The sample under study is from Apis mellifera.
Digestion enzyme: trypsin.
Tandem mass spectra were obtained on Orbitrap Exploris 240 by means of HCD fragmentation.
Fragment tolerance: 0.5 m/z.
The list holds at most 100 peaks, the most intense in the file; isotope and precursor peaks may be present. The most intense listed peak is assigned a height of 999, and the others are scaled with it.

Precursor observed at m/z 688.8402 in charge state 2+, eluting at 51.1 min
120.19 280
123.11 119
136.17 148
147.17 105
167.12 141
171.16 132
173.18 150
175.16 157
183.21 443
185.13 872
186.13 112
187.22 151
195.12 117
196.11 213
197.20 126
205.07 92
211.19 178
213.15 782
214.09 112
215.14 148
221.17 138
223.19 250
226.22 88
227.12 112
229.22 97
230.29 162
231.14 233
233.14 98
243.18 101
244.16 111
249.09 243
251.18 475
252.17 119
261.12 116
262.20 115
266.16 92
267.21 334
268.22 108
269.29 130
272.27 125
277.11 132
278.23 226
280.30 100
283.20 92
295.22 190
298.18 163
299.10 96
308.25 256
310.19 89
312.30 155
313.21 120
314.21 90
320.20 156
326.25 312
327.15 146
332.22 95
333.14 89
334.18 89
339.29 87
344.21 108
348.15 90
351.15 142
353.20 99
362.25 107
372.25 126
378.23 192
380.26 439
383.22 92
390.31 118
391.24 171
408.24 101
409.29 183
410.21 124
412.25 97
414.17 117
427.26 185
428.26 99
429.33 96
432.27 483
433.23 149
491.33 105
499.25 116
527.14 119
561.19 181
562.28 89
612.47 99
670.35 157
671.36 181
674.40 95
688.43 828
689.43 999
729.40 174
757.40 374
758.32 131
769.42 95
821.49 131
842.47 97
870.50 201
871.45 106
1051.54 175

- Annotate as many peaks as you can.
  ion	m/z
y2+ +LY	295.22
y3+ +H	432.27
y5+ +LE	674.40
y6+ +F	821.49
y8+ +TE	1051.54
b2+ +DP	213.15
b3+ +I	326.25
b4+ +T	427.26
b2-H2O+	195.12
b3-H2O+	308.25
b4-H2O+	409.29
a2+	185.13
a3+	298.18
F immonium	120.19
Y immonium	136.17
y3+ 13C	433.23

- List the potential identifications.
  * DPITEFLEHLY: confident, 99%

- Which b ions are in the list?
  b2, b3 and b4.